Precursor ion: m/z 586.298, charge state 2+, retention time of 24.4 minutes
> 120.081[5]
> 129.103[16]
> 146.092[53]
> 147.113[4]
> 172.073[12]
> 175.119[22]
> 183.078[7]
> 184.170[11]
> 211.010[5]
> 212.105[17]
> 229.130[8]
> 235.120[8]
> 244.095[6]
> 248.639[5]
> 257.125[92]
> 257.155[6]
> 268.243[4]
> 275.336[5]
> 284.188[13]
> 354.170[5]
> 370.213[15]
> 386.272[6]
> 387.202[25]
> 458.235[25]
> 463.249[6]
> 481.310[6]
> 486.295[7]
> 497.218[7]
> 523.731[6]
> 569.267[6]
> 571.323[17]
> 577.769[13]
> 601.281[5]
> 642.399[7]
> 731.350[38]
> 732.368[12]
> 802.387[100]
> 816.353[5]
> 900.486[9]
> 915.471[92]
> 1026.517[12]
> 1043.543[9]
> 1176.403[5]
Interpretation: [Carbamidomethyl]-AQIAC[Carbamidomethyl]LAPDR
Confidence: 0.90
Not ruled out: n/a
Calculated mass: 1170.5815 Da | Intensity explained: 62% | Bonds covered: 8 of 9 | Observed mass: 1170.581 Da
Identified fragments: 175.119 y1, 229.130 a2, 257.125 b2, 370.213 b3, 387.202 y3, 458.235 y4, 571.323 y5, 601.281 b5, 731.350 y6, 802.387 y7, 915.471 y8, 1026.517 y9-NH3, 1043.543 y9

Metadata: The peptides result from digestion with trypsin. Peptides were fragmented with HCD and the spectra were recorded on LTQ Orbitrap Elite.